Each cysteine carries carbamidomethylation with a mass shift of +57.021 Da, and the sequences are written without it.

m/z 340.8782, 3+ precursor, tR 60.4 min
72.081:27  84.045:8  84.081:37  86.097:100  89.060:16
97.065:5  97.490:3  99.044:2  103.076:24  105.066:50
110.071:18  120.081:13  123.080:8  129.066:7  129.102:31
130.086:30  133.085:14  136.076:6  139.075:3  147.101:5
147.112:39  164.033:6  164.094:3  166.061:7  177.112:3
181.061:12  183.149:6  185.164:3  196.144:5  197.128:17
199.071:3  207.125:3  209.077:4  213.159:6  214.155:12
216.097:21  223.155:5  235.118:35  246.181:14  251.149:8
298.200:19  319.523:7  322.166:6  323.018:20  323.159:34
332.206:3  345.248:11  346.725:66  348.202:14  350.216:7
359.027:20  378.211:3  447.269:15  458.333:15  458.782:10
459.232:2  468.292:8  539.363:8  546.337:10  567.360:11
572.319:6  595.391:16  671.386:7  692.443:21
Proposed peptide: SQIPHIVVK - 99%
Modifications: none; Elemental formula: C47H81N13O12; Theoretical neutral mass: 1019.6128 Da; Mass error: +0.0 ppm; Intensity explained: 62%; Source protein: Mediator of RNA polymerase II transcription subunit 17 (Med17, Q8VCD5); Precursor neutral mass: 1019.613 Da; Residues whose order the peaks leave open: S1-Q2
Assignments:
86.097,imm. L/I
346.725,y6^2+
147.112,y1
84.081,imm. K-17
235.118,int. PH
129.102,y1-18
130.086,y1-17
72.081,imm. V
692.443,y6
216.097,b2
298.200,y5^2+
110.071,imm. H
595.391,y5
447.269,int. PHIV
458.333,y4
348.202,int. IPH
246.181,y2
345.248,y3
458.782,y8-17^2+
546.337,int. PHIVV
251.149,int. HI
84.045,imm. Q-17
350.216,int. HIV
213.159,int. IV
223.155,int. HI-28
207.125,int. PH-28
185.164,int. IV-28
199.071,b2-17

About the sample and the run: Origin (species): Mus musculus. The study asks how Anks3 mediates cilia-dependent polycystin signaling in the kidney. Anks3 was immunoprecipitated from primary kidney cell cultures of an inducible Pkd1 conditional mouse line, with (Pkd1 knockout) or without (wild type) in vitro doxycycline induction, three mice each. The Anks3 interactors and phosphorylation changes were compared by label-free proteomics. Recorded for this sample: strain: Pkd1 flox/flox; Pax8rtTA; TetOCre; material: primary kidney cell culture; extract: anti-Anks3 immunoprecipitate, 75 kDa gel band. Cleaved with trypsin. Measured on Q Exactive Plus.